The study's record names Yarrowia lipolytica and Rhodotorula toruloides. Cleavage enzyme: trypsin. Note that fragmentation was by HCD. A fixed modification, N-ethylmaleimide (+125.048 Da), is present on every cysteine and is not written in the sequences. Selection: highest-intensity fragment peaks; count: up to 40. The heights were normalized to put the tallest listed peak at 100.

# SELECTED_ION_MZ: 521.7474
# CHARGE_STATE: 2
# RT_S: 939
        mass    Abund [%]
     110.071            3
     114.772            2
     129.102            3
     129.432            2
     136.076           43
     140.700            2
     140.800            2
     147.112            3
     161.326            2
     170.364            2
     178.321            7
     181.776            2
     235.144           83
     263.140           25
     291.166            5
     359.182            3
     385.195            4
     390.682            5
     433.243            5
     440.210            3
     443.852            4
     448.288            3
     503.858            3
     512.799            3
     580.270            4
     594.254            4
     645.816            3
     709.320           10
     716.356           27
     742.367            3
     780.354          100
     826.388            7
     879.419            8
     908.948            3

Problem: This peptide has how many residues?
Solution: Residues: 10.

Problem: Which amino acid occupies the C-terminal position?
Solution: Lysine, i.e. K.

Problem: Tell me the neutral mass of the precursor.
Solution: In daltons, 1041.480, from (m/z − 1.00728) × 2.

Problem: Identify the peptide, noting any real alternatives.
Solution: YVAEM(ox)AAGSK (99%)

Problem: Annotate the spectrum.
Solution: 129.102 y1-H2O, 136.076 Imm-Y, 147.112 y1, 235.144 a2, 263.140 b2, 291.166 y3, 390.682 y8 2+, 433.243 y5, 440.210 y9 2+, 580.270 y6, 709.320 y7, 716.356 y8-CH4SO, 780.354 y8, 879.419 y9

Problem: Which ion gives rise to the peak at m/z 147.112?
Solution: m/z 147.112 is labelled y1, which refers to the last residue (K), charge 1+.